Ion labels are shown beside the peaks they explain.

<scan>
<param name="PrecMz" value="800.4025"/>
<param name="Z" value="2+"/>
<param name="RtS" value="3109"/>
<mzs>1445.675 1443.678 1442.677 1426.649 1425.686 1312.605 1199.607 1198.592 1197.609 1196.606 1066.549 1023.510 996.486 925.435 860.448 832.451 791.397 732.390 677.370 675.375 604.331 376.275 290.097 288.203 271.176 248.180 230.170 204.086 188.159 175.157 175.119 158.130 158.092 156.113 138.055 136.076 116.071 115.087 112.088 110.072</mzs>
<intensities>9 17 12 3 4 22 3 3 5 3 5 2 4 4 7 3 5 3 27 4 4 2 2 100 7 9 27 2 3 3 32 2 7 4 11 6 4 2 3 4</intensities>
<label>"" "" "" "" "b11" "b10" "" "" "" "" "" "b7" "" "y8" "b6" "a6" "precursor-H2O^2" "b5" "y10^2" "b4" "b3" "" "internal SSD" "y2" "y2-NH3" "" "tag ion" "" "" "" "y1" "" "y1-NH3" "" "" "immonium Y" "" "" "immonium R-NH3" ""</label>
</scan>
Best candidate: MDK[+229.1629]AGQYSSDLR, probability 99%
Modifications: a TMT 6/10/11-plex tag on K3
Formula: C64[13C]4H111N18[15N]O23S
Calculated monoisotopic mass: 1598.7925 Da
Share of listed intensity explained: 71%
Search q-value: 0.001
Residues whose order the peaks leave open: M1-D2, S8-D10

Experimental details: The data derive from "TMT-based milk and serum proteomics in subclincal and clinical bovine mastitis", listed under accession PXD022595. The sample derives from Bos taurus. Conditions of this sample: material: serum. Enzyme used for proteolysis: trypsin. The mass spectrometer used for acquisition was Q Exactive.